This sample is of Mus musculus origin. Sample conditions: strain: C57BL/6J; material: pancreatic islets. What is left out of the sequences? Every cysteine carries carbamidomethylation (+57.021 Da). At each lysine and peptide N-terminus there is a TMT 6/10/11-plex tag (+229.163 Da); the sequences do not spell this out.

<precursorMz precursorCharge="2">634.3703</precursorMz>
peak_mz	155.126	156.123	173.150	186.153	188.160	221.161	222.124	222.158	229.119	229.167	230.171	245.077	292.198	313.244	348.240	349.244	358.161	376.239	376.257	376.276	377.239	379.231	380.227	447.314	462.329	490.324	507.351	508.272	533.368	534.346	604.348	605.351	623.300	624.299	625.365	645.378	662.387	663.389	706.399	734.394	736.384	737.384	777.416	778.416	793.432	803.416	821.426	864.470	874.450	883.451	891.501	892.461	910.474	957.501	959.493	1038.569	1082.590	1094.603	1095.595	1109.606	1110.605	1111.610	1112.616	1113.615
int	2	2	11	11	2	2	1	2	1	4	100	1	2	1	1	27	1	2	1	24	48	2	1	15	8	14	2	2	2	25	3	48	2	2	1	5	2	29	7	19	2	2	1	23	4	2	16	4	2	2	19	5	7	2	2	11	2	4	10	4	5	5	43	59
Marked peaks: internal LN[+0.9840] 229.119 | tag ion 230.171 | internal N[+0.9840]Q[+0.9840] 245.077 | a1 349.244 | internal LN[+0.9840]Q[+0.9840] 358.161 | y1 376.276 | b1 377.239 | y2 447.314 | a2 462.329 | b2 490.324 | y3 534.346 | b3 605.351 | precursor-H2O^2 625.365 | y4-H2O 645.378 | y4 663.389 | a4 706.399 | b4 734.394 | y5 778.416 | a5 793.432 | b5-H2O 803.416 | b5 821.426 | a6 864.470 | b6-H2O 874.450 | y6 891.501 | b6 892.461
Peptide matches:
* FLN[+0.9840]Q[+0.9840]SAK	likely